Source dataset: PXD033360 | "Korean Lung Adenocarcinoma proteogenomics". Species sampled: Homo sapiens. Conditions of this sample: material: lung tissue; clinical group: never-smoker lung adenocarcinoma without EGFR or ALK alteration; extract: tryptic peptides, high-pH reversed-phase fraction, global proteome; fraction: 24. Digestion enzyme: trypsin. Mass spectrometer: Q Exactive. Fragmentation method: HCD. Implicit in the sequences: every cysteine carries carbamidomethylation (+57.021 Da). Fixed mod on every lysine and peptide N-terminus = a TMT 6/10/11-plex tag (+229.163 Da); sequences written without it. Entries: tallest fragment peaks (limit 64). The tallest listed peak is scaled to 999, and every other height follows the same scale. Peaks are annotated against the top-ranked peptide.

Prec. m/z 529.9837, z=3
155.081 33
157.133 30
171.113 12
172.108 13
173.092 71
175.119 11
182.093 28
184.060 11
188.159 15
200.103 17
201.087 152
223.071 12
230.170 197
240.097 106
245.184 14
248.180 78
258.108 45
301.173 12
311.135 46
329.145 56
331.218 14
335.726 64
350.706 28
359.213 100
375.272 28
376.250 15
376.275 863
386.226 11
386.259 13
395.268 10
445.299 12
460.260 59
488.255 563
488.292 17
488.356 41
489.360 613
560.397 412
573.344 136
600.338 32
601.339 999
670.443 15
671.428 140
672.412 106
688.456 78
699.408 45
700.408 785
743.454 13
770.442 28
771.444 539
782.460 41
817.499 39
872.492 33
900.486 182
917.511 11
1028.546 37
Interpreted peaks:
- 376.28: y1
- 489.36: y2
- 245.18: y2^2
- 560.40: y3
- 688.46: y4
- 817.50: y5
- 359.21: b1
- 488.26: b2
- 601.34: b3
- 700.41: b4
- 771.44: b5
- 900.49: b6
- 1028.55: b7
- 670.44: y4-H2O
- 671.43: y4-NH3
- 331.22: a1
- 460.26: a2
- 573.34: a3
- 672.41: a4
- 743.45: a5
- 872.49: a6
- 171.11: int(VA)
- 172.11: int(QA-CO)
- 173.09: int(AE-CO)
- 200.10: int(QA)
- 201.09: int(AE)
- 240.10: int(EQ-H2O)
- 258.11: int(EQ)
- 311.14: int(AEQ-H2O)
- 329.15: int(AEQ)
- 230.17: whole tag
Ranked matches:
#1 EELVAEQALK: 55%
#2 EELVAEQAIK: 40%
The I/L forms fit the peaks equally well.
Precursor neutral mass: 1586.929 Da